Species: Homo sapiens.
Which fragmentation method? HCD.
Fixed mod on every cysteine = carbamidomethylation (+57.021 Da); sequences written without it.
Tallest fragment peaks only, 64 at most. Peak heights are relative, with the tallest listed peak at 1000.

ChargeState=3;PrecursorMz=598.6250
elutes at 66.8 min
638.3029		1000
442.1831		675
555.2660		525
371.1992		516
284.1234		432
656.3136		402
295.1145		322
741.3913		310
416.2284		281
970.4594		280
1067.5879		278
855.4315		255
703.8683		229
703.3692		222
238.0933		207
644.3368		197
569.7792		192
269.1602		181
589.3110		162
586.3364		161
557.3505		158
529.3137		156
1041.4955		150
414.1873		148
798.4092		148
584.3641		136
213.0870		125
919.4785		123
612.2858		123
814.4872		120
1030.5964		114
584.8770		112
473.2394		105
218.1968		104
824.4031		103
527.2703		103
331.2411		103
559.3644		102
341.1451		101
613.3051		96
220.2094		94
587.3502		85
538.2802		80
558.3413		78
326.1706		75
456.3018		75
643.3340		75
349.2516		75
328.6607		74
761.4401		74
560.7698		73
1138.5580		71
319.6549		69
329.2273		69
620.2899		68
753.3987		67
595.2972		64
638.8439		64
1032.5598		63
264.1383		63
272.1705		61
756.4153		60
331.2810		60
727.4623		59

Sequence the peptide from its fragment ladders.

The uncharged mass of the precursor at m/z 598.6250 (3+) is 1792.853 Da.

y ladder, read from the C-terminal end, beginning with water plus a proton (19.018):
y2 269.1602: +250.1424 = a gap that may be H + L/I (this step gives no order)
y3 416.2284: +147.0682 = F
y4 529.3137: +113.0853 = L/I
y5 644.3368: +115.0231 = D
y6 741.3913: +97.0545 = P
y7 798.4092: +57.0179 = G
y8 855.4315: +57.0223 = G
y9 970.4594: +115.0279 = D
y10 1041.4955: +71.0361 = A
y11 1138.5580: +97.0625 = P
MH+ minus the last y ion: 655.30 = an unresolved gap

The b ladder begins at 1.007 (a proton) and is read from the N-terminus:
b 238.0933: +237.0860 = an unresolved gap
b 295.1145: +57.0212 = G
b 442.1831: +147.0686 = F
b 555.2660: +113.0829 = L/I
b 656.3136: +101.0476 = T
b 824.4031: +168.0895 = a gap that may be A + P (this step gives no order)

Together the steps give [237.0860 Da]GFLTPADGGPDLF[250.1424 Da], with each open stretch written as its mass. L = Leu or Ile.

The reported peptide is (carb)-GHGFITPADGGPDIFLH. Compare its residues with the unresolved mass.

The gap of 237.0860 is (carb)-GH, calculated 237.086.
The gap of 250.1424 is LH, calculated 250.143.
Whole peptide: calculated 1792.853 Da, measured 1792.853.

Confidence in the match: confident, 99%
Fragment matches:
ion	m/z
int PD	213.0870
b2	238.0933
y2	269.1602
int PAD	284.1234
b3	295.1145
b6-H2O²⁺	319.6549
int PDI	326.1706
b6²⁺	328.6607
int PADG	341.1451
y6²⁺	371.1992
a4	414.1873
y3	416.2284
b4	442.1831
int PDIF	473.2394
a5	527.2703
y4	529.3137
b5	555.2660
y11-H2O²⁺	560.7698
y11²⁺	569.7792
b6-H2O	638.3029
y5	644.3368
b6	656.3136
y6	741.3913
y7	798.4092
b8	824.4031
y8	855.4315
y9	970.4594
y10	1041.4955
y11	1138.5580